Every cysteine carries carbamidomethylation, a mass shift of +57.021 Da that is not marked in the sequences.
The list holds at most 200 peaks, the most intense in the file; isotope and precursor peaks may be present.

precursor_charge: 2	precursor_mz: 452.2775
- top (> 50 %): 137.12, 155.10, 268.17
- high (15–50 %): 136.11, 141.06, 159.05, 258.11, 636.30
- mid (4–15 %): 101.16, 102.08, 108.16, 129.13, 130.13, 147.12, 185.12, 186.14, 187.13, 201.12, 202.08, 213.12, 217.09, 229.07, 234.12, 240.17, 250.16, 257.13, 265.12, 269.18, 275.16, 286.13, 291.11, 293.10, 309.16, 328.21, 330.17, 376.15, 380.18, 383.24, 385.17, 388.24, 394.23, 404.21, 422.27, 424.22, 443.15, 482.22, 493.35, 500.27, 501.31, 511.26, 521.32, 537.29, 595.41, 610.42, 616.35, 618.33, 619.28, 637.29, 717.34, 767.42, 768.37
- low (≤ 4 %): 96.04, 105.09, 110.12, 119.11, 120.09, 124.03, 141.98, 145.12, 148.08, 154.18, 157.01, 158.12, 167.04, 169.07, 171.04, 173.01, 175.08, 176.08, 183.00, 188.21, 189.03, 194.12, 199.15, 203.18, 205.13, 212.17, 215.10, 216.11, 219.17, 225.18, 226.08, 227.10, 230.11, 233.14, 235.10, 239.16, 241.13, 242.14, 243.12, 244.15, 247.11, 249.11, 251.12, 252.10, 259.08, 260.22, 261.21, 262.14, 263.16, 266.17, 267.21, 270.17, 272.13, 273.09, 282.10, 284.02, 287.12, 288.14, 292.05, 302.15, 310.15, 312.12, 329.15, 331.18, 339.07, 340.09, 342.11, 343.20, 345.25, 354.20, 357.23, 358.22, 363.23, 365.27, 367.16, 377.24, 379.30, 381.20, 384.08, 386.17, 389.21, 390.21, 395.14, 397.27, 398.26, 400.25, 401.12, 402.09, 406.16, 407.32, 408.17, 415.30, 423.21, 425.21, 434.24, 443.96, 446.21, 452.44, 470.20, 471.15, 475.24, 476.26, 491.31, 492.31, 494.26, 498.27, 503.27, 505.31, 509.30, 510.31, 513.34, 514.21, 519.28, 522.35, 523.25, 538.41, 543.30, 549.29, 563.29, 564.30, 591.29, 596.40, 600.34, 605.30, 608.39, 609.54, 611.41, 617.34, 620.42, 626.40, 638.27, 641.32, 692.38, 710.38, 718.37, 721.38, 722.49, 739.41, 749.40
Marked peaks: 155.10 y1 | 268.17 y2 | 383.24 y3 | 595.41 y5 | 710.38 y6 | 767.42 y7 | 194.12 b2 | 309.16 b3 | 422.27 b4 | 521.32 b5 | 636.30 b6 | 137.12 y1-18 | 250.16 y2-18 | 176.08 b2-18 | 291.11 b3-18 | 404.21 b4-18 | 503.27 b5-18 | 618.33 b6-18 | 394.23 a4 | 384.08 y3+i | 522.35 b5+i | 596.40 y5+i | 637.29 b6+i | 768.37 y7+i
What it could be: {"K[Label:13C(6)15N(2)]GDIVDIK[Label:13C(6)15N(2)]": 0.99}
PTMs: a heavy SILAC label on K1 and a heavy SILAC label on K8
Molecular formula: C27[13C]12H70N6[15N]4O13
Monoisotopic mass: 902.5408 Da
Precursor error: -0.4 ppm
Protein match: Large ribosomal subunit protein eL21 (RPL21, P46778)
Organism: Homo sapiens
Neutral mass: 902.540 Da

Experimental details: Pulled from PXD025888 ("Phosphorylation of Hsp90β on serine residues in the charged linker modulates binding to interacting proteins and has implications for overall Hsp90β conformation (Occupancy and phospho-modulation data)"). Species: Homo sapiens. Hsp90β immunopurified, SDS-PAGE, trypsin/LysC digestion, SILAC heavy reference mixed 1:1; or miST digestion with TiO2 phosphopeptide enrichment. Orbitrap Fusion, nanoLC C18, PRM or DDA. Which instrument? Orbitrap Fusion. Fragment tolerance: 0.5 m/z.